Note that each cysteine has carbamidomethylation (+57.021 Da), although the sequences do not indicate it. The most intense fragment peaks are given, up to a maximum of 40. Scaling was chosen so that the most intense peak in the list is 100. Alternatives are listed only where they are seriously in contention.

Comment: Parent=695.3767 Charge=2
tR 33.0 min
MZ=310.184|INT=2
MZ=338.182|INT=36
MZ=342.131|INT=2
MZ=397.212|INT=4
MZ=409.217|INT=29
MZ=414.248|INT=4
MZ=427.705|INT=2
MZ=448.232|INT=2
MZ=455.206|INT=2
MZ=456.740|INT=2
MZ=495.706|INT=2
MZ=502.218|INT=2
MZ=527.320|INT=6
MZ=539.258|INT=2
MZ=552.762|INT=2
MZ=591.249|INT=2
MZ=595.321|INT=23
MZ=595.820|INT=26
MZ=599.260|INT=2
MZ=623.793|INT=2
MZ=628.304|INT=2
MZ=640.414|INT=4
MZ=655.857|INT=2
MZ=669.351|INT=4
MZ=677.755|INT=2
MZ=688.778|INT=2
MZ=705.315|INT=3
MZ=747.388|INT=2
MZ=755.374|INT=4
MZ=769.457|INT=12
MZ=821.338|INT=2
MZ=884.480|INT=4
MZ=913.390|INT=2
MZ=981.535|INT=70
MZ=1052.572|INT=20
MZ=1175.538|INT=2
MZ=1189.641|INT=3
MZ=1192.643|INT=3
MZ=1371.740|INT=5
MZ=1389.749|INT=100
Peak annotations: 414.248 = y4, 527.320 = y5, 640.414 = y6, 769.457 = y7, 884.480 = y8, 981.535 = y9, 1052.572 = y10, 1189.641 = y11, 595.321 = y11^2, 338.182 = b3, 409.217 = b4, 397.212 = y4-17, 310.184 = a3, 1389.749 = precursor, 342.131 = int(PDE), 595.820 = y11^2+i
Proposed peptide: SLHAPDELLPAAR
Probability correct: 0.99
Elemental formula: C61H100N18O19
Calculated mass: 1388.7412 Da
Error: -1.7 ppm
Share of listed intensity explained: 86%
Cleavages seen: 8 of 12
From protein: Enoyl-CoA hydratase (CCNA_00996, A0A0H3C8D1)
Location: 195-207
Protein's organism: Caulobacter vibrioides
Measured neutral mass: 1388.739 Da
Order taken from the database: S1-L2, P10-R13

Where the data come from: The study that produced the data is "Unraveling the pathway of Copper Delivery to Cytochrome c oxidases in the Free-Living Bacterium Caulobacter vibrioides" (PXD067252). This one is from Caulobacter vibrioides NA1000. Recorded for this sample: strain: NA1000; material: whole cells. The enzyme used for digestion was trypsin. These spectra were measured on timsTOF Pro.